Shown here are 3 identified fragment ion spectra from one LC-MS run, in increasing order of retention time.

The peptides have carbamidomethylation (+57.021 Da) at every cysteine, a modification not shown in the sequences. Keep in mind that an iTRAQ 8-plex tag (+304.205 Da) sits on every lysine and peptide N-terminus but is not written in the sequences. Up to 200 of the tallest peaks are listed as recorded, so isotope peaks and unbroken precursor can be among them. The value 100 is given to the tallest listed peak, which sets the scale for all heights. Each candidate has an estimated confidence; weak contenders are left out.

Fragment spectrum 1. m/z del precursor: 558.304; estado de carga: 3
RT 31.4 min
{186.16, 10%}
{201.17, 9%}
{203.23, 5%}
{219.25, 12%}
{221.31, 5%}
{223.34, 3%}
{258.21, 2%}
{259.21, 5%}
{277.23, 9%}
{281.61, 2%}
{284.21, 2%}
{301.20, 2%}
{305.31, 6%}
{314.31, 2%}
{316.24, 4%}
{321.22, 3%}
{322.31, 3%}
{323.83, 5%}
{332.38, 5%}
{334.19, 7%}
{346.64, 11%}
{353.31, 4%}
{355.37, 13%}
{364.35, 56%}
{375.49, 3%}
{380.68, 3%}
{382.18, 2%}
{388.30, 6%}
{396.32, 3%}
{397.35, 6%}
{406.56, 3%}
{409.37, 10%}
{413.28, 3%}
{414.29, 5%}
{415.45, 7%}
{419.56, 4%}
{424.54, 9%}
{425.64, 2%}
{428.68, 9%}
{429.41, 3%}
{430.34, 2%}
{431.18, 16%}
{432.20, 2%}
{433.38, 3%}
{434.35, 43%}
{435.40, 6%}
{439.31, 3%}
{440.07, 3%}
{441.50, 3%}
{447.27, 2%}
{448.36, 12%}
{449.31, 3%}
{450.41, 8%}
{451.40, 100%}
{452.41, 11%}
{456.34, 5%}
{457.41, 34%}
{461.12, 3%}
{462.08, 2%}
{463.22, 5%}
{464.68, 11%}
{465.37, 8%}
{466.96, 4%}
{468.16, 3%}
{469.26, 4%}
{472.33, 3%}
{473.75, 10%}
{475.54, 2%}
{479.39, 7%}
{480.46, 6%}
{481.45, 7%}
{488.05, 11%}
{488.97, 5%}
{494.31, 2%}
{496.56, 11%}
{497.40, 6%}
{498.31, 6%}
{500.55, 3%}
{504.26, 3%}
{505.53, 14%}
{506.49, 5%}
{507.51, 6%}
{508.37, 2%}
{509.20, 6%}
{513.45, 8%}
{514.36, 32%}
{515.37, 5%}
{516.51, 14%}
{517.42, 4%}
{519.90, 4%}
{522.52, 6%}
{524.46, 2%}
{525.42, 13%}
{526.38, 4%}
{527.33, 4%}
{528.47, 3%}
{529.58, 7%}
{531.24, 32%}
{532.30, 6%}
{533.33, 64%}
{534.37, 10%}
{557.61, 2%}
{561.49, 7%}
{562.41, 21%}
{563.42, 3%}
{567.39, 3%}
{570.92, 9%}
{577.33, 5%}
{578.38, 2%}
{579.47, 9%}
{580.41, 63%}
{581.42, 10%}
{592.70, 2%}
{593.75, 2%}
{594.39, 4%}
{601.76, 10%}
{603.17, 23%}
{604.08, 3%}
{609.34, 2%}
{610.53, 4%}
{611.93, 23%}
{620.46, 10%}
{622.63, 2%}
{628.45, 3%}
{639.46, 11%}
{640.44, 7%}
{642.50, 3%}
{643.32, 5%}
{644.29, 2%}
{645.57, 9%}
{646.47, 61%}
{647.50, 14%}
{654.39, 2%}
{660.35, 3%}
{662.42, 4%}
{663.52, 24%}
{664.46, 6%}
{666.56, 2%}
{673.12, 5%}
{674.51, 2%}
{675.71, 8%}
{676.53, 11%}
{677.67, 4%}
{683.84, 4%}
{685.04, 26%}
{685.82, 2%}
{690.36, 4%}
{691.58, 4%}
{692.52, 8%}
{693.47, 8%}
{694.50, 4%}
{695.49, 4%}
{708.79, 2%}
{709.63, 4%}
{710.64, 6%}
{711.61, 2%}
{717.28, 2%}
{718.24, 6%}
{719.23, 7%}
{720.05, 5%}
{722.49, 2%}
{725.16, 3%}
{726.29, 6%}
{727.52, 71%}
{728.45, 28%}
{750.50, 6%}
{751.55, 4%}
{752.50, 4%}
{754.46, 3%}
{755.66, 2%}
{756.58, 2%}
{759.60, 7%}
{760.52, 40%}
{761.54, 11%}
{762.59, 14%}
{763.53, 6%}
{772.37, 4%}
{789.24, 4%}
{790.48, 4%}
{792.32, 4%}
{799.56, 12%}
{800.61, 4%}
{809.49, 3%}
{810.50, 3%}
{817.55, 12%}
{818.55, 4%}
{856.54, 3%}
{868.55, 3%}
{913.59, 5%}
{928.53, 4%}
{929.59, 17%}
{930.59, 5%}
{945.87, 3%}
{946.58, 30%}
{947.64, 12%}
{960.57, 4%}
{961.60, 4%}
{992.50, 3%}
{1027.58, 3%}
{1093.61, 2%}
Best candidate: EVLNGEM[+15.9949]EK
Match probability: 99%
Could also be: none in contention
Ions assigned: 364.35 (y3++); 409.37 (b5++); 428.68 (y4++); 434.35 (b1); 435.40 (b1 13C); 451.40 (y1); 452.41 (y1 13C); 457.41 (y5++); 473.75 (b6++); 514.36 (y6++); 533.33 (b2); 534.37 (b2 13C); 570.92 (y7++); 580.41 (y2); 581.42 (y2 13C); 620.46 (y8++); 646.47 (b3); 647.50 (b3 13C); 727.52 (y3); 728.45 (y3 13C); 760.52 (b4); 761.54 (b4 13C); 799.56 (b5-H2O); 800.61 (b5-H2O 13C); 817.55 (b5); 818.55 (b5 13C); 856.54 (y4); 913.59 (y5); 946.58 (b6); 947.64 (b6 13C); 1027.58 (y6); 1093.61 (b7)

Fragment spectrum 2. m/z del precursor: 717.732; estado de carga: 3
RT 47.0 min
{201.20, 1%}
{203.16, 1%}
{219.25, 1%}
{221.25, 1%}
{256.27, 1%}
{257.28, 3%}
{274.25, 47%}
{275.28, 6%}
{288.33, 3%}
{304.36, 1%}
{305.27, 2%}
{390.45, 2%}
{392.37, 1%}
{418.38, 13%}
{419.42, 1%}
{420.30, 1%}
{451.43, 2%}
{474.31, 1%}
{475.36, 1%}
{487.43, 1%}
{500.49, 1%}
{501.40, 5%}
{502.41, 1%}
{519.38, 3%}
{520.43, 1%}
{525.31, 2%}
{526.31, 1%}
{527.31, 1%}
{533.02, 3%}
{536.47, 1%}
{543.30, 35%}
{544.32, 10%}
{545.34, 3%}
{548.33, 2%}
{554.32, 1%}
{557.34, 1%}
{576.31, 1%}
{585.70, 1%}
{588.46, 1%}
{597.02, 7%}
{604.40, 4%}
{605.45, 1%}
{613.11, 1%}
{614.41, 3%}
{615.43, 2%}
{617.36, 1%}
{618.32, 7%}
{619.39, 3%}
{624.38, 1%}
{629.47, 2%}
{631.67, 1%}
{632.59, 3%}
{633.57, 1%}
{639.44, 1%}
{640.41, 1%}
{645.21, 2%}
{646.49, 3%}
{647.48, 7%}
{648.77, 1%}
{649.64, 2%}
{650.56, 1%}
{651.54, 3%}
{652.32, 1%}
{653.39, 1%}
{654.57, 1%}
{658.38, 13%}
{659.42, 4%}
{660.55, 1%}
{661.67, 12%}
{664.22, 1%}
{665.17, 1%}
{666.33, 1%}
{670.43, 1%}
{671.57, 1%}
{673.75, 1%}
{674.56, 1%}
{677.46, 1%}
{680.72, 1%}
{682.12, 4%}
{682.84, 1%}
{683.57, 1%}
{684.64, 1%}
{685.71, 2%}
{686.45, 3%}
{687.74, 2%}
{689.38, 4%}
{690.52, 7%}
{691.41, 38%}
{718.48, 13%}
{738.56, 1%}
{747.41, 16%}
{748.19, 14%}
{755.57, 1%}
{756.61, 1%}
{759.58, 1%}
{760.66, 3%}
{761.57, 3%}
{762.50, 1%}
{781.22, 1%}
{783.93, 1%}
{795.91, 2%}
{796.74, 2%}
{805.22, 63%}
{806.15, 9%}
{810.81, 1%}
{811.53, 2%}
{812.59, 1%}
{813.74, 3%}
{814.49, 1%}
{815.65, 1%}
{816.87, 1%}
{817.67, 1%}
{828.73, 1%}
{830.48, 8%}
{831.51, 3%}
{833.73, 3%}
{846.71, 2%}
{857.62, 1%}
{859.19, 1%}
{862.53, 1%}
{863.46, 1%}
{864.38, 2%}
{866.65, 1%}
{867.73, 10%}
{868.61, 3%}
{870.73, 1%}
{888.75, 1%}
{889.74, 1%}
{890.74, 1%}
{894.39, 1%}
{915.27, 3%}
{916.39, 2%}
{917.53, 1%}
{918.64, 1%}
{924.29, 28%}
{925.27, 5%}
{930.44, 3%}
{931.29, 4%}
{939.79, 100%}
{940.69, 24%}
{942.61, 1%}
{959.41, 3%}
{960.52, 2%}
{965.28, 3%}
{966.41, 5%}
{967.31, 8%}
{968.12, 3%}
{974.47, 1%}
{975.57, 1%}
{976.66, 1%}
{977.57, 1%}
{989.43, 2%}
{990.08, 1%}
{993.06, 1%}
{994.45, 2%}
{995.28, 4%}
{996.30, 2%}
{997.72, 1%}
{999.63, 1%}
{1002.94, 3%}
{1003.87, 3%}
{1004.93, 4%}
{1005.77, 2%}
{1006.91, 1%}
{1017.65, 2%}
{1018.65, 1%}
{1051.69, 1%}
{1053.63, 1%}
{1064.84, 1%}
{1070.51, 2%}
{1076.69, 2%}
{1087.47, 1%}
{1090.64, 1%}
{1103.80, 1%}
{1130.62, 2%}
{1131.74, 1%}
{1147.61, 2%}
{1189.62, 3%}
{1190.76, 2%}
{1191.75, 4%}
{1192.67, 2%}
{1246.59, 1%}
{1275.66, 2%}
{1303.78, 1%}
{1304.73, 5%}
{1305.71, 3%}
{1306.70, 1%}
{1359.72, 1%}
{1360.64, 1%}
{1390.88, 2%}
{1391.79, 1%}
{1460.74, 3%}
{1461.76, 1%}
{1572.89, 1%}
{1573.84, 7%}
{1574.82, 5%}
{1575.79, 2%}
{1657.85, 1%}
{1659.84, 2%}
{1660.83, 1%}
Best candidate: LTLKQEGDDGPDVR
Match probability: 99%
Could also be: none in contention
Ions assigned: 257.28 (y2-NH3); 274.25 (y2); 390.45 (a1); 418.38 (b1); 419.42 (b1 13C); 501.40 (b2-H2O); 502.41 (b2-H2O 13C); 519.38 (b2); 520.43 (b2 13C); 533.02 (b4++); 543.30 (y5); 597.02 (b5++); 604.40 (a3); 614.41 (b3-H2O); 615.43 (b3-H2O 13C); 632.59 (b3); 633.57 (b3 13C); 658.38 (y6); 659.42 (y6 13C); 661.67 (b6++); 747.41 (b8++); 760.66 (y11++); 805.22 (b9++); 830.48 (y8); 831.51 (y8 13C); 833.73 (b10++); 867.73 (y13++); 939.79 (b12++); 959.41 (y9); 960.52 (y9 13C); 1070.51 (y10-NH3)

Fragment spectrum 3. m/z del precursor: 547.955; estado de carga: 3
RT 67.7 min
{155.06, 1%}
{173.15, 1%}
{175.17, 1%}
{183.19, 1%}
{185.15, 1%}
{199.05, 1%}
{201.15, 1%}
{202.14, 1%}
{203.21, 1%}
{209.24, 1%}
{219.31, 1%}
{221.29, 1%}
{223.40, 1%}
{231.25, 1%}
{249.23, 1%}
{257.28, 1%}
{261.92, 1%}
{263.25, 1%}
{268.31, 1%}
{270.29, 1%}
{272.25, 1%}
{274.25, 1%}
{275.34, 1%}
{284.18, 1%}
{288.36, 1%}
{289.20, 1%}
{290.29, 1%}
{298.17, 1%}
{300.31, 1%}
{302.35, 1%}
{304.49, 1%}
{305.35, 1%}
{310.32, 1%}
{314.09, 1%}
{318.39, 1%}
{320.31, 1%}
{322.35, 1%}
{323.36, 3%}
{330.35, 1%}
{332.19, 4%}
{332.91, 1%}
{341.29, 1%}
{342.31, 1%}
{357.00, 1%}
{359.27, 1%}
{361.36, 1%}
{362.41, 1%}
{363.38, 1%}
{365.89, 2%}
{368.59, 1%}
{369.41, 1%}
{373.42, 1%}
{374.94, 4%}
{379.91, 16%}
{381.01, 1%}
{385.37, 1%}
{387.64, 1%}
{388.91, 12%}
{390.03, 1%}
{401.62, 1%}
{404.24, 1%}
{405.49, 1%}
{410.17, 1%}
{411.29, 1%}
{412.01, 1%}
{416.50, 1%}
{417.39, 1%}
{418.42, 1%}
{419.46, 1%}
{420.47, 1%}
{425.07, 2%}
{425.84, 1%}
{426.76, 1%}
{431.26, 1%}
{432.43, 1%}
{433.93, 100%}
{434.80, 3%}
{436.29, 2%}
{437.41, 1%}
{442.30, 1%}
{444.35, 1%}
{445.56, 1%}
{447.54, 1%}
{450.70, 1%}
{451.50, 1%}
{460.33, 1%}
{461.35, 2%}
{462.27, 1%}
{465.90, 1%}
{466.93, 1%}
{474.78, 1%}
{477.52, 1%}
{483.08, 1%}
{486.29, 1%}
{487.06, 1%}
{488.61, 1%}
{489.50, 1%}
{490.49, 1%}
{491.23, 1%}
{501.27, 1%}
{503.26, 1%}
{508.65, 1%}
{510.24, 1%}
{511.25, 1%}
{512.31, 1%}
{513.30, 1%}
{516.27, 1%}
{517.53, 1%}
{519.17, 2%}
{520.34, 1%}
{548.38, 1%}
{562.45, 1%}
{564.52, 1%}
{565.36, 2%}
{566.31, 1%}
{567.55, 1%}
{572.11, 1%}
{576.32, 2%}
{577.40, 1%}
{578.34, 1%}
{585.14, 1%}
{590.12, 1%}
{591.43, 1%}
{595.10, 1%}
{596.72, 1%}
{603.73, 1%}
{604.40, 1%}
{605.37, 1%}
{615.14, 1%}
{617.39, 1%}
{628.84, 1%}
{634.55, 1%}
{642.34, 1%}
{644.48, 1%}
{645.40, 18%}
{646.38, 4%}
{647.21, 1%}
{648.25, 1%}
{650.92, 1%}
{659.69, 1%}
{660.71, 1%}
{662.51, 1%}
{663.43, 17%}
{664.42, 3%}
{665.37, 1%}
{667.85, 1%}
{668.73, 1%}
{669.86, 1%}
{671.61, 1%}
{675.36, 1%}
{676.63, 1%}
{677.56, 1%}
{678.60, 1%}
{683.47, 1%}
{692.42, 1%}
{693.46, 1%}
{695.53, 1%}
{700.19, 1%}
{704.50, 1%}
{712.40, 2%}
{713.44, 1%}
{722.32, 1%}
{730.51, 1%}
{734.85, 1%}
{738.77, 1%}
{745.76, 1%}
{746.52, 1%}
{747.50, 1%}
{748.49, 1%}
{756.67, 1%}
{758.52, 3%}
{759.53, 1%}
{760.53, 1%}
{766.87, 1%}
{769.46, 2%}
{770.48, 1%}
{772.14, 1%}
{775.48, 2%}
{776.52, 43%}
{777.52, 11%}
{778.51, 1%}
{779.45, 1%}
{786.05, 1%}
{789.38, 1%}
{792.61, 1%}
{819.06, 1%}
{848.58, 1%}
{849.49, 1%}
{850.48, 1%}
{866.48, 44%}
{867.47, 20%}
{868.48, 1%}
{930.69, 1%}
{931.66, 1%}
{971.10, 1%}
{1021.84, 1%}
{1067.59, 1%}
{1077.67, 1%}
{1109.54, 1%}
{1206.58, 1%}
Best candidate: GVDSIPGFEFNR
Match probability: 99%
Could also be: none in contention
Ions assigned: 332.19 (b4++); 379.91 (b5-H2O++); 388.91 (b5++); 433.93 (y7++); 436.29 (y3); 461.35 (b2); 462.27 (b2 13C); 565.36 (y4); 566.31 (y4 13C); 645.40 (b4-H2O); 646.38 (b4-H2O 13C); 663.43 (b4); 664.42 (b4 13C); 758.52 (b5-H2O); 759.53 (b5-H2O 13C); 769.46 (y6); 770.48 (y6 13C); 776.52 (b5); 777.52 (b5 13C); 866.48 (y7); 867.47 (y7 13C)

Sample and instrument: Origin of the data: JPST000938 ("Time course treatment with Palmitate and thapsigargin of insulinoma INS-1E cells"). The sample derives from Rattus rattus. Rat INS-1E insulinoma cells were treated with palmitate or thapsigargin over a time course (0, 4, 16, 24 h) in biological duplicate, each set labelled with iTRAQ 8-plex. The study maps the beta-cell proteome response to lipotoxicity and ER stress. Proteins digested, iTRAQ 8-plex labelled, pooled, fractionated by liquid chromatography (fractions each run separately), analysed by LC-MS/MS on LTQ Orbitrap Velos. The enzyme used for digestion was trypsin. The measurements used LTQ Orbitrap Velos as the mass spectrometer and CID for fragmentation. Low-resolution MS/MS; allow 0.5 m/z on fragment masses.